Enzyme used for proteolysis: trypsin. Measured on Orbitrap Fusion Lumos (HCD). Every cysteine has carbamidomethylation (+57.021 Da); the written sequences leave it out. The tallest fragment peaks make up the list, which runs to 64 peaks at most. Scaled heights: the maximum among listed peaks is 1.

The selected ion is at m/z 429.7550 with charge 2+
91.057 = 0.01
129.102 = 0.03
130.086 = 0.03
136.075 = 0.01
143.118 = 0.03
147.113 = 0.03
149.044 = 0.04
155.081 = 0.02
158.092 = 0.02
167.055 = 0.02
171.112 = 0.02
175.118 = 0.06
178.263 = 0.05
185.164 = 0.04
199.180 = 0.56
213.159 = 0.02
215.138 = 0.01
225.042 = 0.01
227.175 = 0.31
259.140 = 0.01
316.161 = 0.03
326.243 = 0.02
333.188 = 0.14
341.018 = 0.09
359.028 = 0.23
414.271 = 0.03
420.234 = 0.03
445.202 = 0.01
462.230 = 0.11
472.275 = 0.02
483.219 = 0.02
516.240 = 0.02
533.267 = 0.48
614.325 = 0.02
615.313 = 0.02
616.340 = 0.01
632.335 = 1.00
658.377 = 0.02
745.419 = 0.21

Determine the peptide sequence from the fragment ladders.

The precursor at m/z 429.7550 with charge 2+ has a neutral mass of 857.495 Da.

y series (read from the C-terminus; start 19.018, water plus a proton):
y1 175.118: +156.100 = R
y3 333.188: +158.070 = a gap that may be A + S, or G + T (this step gives no order)
y4 462.230: +129.042 = E
y5 533.267: +71.037 = A
y6 632.335: +99.068 = V
y7 745.419: +113.084 = L/I
Interval from the last y ion to the full peptide (MH+): 113.08 = L/I

Reading from the N-terminal end, the b series starts at a proton (1.007):
b2 227.175: +226.168 = a mass that would fit L/I + L/I
b3 326.243: +99.068 = V

Putting the steps together: LLVAE[158.070]R. This is not a full sequence. L stands for leucine or isoleucine, which have the same mass.

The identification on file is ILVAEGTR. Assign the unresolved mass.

GT weighs 158.069, for the gap of 158.070.
Calculated mass 857.497 Da; observed 857.495 Da.

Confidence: 0.99
Fragment assignments:
143.118 → int VA-CO
158.092 → y1-NH3
171.112 → int VA
175.118 → y1
185.164 → int LV-CO
199.180 → a2
213.159 → int LV
227.175 → b2
259.140 → y2-NH3
316.161 → y3-NH3
326.243 → b3
333.188 → y3
445.202 → y4-NH3
462.230 → y4
516.240 → y5-NH3
533.267 → y5
614.325 → y6-H2O
615.313 → y6-NH3
632.335 → y6
745.419 → y7